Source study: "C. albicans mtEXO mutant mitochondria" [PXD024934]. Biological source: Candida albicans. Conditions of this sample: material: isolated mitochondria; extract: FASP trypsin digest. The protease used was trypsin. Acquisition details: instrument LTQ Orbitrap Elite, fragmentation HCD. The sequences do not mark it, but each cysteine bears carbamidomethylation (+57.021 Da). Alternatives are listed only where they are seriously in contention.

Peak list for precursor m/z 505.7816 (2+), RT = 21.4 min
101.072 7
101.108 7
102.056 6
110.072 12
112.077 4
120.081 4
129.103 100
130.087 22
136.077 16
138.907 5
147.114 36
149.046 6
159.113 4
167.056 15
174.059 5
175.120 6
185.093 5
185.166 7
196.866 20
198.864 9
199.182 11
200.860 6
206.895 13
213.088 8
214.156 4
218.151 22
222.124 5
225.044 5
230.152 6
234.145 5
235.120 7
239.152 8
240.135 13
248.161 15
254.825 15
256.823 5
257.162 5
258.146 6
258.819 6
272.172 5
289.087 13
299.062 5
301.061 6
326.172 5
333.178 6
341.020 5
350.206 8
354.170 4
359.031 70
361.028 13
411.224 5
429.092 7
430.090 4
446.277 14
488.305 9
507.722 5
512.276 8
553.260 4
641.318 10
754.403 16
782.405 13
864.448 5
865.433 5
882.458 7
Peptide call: KQIETYTK
Posterior probability: 99%
Competing matches: none close
Calculated mass: 1009.5444 Da; Error: +4.2 ppm; Explained intensity: 42%; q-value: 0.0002; From protein: Mis12p (MIS12, A0A1D8PRL4); Species: Candida albicans; Precursor neutral mass: 1009.549 Da
Peaks accounted for: 101.072 imm Q; 101.108 a1; 102.056 imm E; 129.103 y1-H2O; 130.087 y1-NH3; 136.077 imm Y; 147.114 y1; 230.152 y2-H2O; 239.152 b2-H2O; 240.135 b2-NH3; 248.161 y2; 257.162 b2; 411.224 y3; 512.276 y4; 641.318 y5; 754.403 y6; 864.448 b7; 865.433 y7-NH3; 882.458 y7